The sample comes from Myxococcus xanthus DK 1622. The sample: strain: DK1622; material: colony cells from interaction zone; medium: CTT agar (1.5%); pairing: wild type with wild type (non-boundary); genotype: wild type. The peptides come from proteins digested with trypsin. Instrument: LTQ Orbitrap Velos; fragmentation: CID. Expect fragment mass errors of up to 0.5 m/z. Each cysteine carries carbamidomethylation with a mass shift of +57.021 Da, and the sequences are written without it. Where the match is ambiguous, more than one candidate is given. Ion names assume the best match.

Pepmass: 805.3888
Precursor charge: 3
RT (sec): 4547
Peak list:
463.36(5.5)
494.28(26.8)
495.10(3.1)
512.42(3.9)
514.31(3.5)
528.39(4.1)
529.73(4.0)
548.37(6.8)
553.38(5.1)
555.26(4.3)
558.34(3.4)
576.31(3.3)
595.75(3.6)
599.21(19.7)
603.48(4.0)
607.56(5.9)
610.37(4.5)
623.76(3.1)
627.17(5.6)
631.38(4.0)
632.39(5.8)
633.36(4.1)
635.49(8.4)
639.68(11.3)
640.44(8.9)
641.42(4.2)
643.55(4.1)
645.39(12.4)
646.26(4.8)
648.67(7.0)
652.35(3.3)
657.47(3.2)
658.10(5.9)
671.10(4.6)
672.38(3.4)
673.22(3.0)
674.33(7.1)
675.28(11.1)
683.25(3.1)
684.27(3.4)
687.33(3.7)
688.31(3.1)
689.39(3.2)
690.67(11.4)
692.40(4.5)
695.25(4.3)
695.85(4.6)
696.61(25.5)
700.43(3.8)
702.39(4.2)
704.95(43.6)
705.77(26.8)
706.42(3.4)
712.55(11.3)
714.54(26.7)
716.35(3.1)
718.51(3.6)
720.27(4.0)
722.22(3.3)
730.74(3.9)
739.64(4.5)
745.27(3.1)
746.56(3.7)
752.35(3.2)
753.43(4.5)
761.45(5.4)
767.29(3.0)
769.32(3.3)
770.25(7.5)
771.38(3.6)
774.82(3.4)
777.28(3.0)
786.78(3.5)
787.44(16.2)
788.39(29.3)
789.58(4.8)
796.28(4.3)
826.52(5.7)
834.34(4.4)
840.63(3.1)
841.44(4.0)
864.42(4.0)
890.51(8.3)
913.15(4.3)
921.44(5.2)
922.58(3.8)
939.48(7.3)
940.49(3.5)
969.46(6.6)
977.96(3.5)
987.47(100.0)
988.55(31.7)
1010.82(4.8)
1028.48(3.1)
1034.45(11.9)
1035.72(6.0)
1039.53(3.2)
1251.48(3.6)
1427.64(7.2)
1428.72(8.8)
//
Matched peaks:
  718.51 y7
  890.51 y9
  987.47 y10
  494.28 y10++
  689.39 b6
  826.52 b7
  1427.64 b13
  714.54 b13++
  1034.45 b20++
  988.55 y10 13C
Peptide matches:
- ANLGWFHQTASTLPGDGSNLGDR: 0.99
Mods: none | Calculated monoisotopic mass: 2413.1411 Da | Error: +1.4 ppm | Matched intensity: 28% | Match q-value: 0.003 | Precursor neutral mass: 2413.145 Da | Cleavage: one end was not made by the enzyme | Stretches of unproven order: A1-F6, Q8-L13, G15-D16, G17-L20, G21-R23